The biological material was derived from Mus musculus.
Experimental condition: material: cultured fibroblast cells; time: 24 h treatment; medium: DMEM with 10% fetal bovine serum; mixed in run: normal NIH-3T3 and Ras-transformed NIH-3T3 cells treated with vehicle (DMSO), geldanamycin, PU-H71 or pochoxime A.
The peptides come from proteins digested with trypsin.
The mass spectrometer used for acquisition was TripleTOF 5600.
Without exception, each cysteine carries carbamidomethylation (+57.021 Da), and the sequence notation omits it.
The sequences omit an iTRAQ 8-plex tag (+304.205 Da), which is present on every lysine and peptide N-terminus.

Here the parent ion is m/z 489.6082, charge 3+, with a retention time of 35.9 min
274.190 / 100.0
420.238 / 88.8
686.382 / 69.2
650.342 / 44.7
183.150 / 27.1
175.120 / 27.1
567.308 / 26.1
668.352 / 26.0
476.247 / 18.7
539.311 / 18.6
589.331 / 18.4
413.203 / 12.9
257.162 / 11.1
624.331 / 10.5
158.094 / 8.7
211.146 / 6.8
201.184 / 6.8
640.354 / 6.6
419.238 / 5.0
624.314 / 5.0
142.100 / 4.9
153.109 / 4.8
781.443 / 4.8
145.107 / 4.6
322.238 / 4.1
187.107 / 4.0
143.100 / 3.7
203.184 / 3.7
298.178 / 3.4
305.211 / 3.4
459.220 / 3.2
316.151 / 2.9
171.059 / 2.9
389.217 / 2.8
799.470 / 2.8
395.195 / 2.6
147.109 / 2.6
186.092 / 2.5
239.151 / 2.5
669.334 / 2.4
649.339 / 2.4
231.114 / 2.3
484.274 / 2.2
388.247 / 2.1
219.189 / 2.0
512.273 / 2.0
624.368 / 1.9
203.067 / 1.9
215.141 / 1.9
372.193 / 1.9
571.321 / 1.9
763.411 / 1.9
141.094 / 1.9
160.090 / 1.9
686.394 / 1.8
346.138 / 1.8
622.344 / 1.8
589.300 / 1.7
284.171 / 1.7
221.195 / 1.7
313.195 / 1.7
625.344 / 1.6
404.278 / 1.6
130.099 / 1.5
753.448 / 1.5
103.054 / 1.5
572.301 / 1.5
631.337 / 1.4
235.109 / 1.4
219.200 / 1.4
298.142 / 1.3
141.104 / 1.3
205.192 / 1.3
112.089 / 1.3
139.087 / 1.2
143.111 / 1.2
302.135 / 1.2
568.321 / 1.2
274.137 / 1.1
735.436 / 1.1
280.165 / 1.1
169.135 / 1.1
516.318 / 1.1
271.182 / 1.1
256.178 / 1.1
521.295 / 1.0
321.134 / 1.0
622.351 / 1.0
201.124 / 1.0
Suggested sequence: DFTLPISDVR (confidence 0.99)
Modifications: only the fixed ones; Mass error: -3.8 ppm; Explained intensity: 81%; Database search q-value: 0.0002; Protein match: Monofunctional C1-tetrahydrofolate synthase, mitochondrial (Mthfd1l, Q3V3R1); Protein positions: 925-934; Order not shown by the fragments: none
Peak labels:
- 175.120: y1
- 274.190: y2
- 389.217: y3
- 476.247: y4
- 589.331: y5
- 686.382: y6
- 799.470: y7
- 420.238: b1
- 567.308: b2
- 668.352: b3
- 781.443: b4
- 158.094: y1-NH3
- 256.178: y2-H2O
- 257.162: y2-NH3
- 372.193: y3-NH3
- 459.220: y4-NH3
- 571.321: y5-H2O
- 572.301: y5-NH3
- 650.342: b3-H2O
- 539.311: a2
- 640.354: a3
- 753.448: a4
- 183.150: LP-CO internal
- 201.124: IS internal
- 203.067: SD internal
- 211.146: LP internal
- 215.141: TL internal
- 280.165: PIS-H2O internal
- 298.142: ISD-H2O internal
- 298.178: PIS internal
- 302.135: SDV internal
- 316.151: ISD internal
- 413.203: PISD internal
- 512.273: PISDV internal
- 112.089: imm(R-NH3)
- 305.211: whole tag